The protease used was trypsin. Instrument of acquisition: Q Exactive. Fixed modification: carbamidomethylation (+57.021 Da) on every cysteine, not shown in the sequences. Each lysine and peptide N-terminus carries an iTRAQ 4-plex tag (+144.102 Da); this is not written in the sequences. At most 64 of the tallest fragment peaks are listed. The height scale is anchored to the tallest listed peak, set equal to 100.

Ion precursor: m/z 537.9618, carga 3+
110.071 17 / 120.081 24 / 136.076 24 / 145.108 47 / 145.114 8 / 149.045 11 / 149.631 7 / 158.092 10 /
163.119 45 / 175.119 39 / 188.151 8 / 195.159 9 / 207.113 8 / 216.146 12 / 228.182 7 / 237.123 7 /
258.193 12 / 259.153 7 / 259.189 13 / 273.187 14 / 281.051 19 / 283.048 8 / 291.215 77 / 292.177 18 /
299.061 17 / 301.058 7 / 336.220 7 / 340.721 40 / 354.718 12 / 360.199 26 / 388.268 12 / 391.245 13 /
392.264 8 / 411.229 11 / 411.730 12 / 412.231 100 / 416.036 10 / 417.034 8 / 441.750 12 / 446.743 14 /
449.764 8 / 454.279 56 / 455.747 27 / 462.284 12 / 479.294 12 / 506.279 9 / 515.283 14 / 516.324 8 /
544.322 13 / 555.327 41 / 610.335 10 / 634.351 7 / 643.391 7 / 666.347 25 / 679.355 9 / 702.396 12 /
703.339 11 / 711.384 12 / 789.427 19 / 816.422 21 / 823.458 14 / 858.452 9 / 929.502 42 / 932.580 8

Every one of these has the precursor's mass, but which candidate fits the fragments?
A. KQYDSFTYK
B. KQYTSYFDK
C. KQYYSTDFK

KQYDSFTYK, choice A.

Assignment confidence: 99%
Assigned peaks: 412.231: b4++, 291.215: y1, 454.279: y2, 145.108: tag ion, 555.327: y3, 455.747: b5++, 120.081: F immonium, 136.076: Y immonium, 789.427: y5, 823.458: b4, 273.187: b2++, 446.743: b5-H2O++, 702.396: y4, 354.718: b3++